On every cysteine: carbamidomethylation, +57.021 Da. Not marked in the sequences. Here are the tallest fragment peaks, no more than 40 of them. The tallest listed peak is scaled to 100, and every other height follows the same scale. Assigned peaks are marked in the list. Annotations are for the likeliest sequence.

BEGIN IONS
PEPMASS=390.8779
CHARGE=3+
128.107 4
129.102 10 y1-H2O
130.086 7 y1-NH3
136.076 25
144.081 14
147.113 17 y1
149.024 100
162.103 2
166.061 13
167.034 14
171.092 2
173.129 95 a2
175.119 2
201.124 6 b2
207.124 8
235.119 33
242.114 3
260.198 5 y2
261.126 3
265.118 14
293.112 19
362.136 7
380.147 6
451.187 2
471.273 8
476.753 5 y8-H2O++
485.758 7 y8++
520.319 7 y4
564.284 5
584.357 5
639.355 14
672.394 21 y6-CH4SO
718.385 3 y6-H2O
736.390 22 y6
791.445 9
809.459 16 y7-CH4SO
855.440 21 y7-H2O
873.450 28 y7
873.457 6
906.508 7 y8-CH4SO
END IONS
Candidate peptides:
1) SLPHTDLM[+15.9949]LK (99%)
PTMs: oxidation on M8; Calculated mass: 1169.6114 Da; Error: +0.4 ppm; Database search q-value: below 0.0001; Protein match: Uncharacterized protein LOC113494674 (LOC113494674, A0A7E5VKN5); Protein positions: 192-201; Protein's organism: Trichoplusia ni; Measured neutral mass: 1169.612 Da; Order not fixed by the main ion series: S1-L2, T5-D6, L7-M8

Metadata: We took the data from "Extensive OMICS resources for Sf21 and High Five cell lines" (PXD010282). The study's record names Spodoptera frugiperda and Trichoplusia ni. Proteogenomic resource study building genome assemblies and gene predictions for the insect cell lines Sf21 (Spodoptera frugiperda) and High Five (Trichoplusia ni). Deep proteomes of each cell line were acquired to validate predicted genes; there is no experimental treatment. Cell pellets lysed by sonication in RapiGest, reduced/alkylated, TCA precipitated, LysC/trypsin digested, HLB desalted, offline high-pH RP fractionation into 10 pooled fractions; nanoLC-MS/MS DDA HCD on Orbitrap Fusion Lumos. Conditions of this sample: strain: High Five; material: cells; extract: tryptic peptides, high pH reversed-phase prefractionated; method: MaxQuant Andromeda peak list, HCD FTMS. Protein cleavage by trypsin. The peak lists were processed by MaxQuant, which moves fragments of known charge to their 1+ m/z.